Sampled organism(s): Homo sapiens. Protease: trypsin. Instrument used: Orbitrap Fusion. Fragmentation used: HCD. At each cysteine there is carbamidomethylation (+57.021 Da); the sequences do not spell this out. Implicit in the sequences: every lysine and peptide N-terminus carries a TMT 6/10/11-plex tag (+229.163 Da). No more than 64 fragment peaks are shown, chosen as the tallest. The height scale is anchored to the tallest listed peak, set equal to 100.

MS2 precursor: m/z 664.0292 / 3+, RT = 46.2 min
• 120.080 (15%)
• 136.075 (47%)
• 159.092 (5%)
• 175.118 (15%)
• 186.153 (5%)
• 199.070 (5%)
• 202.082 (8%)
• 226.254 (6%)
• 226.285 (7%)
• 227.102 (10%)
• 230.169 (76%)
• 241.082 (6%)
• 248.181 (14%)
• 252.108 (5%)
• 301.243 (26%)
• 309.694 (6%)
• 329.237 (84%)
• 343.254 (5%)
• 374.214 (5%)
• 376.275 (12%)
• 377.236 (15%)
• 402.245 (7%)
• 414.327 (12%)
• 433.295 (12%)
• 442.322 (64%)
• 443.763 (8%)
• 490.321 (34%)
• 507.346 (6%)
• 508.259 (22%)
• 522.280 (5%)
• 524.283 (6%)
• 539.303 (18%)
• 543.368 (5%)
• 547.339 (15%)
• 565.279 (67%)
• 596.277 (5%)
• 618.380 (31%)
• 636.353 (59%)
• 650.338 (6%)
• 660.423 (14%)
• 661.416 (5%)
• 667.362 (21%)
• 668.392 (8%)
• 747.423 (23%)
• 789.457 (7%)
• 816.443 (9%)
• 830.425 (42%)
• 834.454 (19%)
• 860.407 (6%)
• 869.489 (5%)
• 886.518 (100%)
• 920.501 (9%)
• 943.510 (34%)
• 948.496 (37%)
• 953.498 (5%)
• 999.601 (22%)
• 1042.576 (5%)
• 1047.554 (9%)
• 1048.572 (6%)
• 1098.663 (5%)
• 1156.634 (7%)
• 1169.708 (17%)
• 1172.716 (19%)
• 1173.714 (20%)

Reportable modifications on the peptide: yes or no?
Modifications to report: none.

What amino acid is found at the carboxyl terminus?
Arginine, symbol R.

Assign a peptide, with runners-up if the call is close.
FLQESNVLYQHNLR
Probability: 0.99

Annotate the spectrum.
immonium F (120.08), immonium Y (136.08), y1+ (175.12), intact tag (230.17), b1+ (377.24), y3+ (402.25), b2+ (490.32), y4-NH3+ (522.28), y4+ (539.30), b3+ (618.38), y5-NH3+ (650.34), y5+ (667.36), b4+ (747.42), b5-H2O+ (816.44), y6+ (830.43), b5+ (834.45), a6+ (920.50), y7+ (943.51), b6+ (948.50), y8+ (1042.58)